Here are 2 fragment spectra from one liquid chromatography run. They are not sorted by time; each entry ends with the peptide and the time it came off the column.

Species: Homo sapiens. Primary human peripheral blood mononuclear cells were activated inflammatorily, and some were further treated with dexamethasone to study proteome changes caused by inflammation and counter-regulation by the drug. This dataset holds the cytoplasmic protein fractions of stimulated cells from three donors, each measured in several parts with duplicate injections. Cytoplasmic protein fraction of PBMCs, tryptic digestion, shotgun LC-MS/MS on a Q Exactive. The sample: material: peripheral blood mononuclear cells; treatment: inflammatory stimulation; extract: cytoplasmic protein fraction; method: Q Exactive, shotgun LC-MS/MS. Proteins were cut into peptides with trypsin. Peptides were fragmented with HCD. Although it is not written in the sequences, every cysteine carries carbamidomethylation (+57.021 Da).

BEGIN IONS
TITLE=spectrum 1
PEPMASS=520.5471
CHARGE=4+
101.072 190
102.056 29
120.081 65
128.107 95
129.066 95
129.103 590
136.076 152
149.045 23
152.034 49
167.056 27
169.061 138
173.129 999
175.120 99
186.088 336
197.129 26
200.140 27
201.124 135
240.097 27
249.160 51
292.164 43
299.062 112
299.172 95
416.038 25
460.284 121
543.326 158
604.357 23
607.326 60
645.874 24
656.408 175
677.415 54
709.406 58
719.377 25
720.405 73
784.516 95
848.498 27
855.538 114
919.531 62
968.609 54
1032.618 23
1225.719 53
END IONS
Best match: TVGQLYKEQLAKLM[Oxidation]ATLR (0.99)
Fragment assignments: immonium Q = 101.072, immonium E = 102.056, immonium Y = 136.076, a2 = 173.129, y1 = 175.120, b2 = 201.124, GQL internal = 299.172, y4 = 460.284, y5-CH4SO = 543.326, y5 = 607.326, y6-CH4SO = 656.408, y12-CH4SO^2+ = 677.415, y12^2+ = 709.406, y6 = 720.405, y7 = 848.498, y8-CH4SO = 855.538, y8 = 919.531, y9 = 1032.618, y11-CH4SO = 1225.719
Recorded at 169.5 min

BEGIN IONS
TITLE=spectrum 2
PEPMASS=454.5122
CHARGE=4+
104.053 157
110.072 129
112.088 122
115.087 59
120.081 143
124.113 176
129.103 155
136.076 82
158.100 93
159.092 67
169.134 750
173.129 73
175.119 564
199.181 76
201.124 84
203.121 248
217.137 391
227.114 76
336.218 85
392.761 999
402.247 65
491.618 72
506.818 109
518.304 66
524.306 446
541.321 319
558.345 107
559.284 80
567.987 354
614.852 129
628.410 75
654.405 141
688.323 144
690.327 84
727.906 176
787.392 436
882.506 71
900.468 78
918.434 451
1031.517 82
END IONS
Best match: IMVSRSEIDLLNIRR (0.99)
Fragment assignments: immonium M = 104.053, immonium R-NH3 = 112.088, y1 = 175.119, a2 = 217.137, y5^2+ = 336.218, y6^2+ = 392.761, y8^2+ = 506.818, y13^3+ = 524.306, y4-NH3 = 541.321, y4 = 558.345, y14^3+ = 567.987, y10^2+ = 614.852, y5-NH3 = 654.405, y12-NH3^2+ = 727.906, b9 = 1031.517
Recorded at 133.0 min